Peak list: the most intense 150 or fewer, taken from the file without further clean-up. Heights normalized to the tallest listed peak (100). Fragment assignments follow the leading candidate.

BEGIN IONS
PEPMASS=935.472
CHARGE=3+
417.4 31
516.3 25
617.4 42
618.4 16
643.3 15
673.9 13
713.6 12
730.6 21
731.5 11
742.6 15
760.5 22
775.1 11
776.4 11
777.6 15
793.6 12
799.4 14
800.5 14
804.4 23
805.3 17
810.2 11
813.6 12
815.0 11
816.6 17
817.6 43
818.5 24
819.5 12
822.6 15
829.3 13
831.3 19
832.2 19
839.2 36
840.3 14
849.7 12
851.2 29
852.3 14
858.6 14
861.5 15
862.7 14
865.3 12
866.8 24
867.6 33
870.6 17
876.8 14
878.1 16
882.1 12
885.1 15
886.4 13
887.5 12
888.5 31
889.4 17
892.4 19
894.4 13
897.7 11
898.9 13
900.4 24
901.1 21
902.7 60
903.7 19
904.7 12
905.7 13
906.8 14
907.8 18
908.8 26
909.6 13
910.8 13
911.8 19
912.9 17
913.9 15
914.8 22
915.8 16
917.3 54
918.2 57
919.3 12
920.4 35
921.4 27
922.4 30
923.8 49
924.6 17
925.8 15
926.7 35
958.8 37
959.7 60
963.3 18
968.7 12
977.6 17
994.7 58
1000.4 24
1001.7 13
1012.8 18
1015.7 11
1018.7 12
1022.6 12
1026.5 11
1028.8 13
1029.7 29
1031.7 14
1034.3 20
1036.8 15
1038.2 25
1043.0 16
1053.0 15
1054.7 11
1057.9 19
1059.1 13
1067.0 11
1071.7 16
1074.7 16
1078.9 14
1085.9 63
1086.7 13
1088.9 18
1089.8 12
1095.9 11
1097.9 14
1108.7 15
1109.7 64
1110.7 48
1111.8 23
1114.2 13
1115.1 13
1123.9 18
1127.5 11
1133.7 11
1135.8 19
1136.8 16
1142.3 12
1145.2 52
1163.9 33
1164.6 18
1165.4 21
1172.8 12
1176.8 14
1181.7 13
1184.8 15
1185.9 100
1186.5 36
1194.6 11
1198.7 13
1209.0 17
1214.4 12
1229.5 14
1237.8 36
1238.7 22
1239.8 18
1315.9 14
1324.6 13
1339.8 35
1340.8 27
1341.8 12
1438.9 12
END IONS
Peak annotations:
| m/z | ion |
|---|---|
| 417.4 | y3 |
| 516.3 | y4 |
| 617.4 | y5 |
| 775.1 | b13++ |
| 804.4 | b7 |
| 817.6 | y7 |
| 818.5 | y7 13C |
| 888.5 | y8 |
| 889.4 | y8 13C |
| 902.7 | b16++ |
| 958.8 | b17++ |
| 994.7 | b18++ |
| 1001.7 | y9 |
| 1038.2 | b19++ |
| 1145.2 | b21++ |
| 1185.9 | b22-H2O++ |
| 1194.6 | b22++ |
| 1315.9 | b24++ |
Proposed peptide: FDVQQGELGDC(cam)WLLAAIASLTVNQR 90%
Modifications: carbamidomethylation on C11 | Monoisotopic mass: 2803.3963 Da | Explained intensity: 20% | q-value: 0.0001 | Observed mass: 2803.394 Da

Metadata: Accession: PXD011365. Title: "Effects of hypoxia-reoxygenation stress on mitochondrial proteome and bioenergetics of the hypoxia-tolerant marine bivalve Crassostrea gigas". Origin (species): Magallana gigas. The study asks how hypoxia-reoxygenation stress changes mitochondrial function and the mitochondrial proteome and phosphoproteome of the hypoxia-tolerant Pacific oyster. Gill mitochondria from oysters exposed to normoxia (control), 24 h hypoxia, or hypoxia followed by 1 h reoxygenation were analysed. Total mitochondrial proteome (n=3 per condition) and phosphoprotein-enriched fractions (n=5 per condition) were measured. Conditions of this sample: material: gill mitochondria; extract: phosphoprotein-enriched mitochondrial proteins. The sample was digested using trypsin. Expect fragment mass errors of up to 0.5 m/z.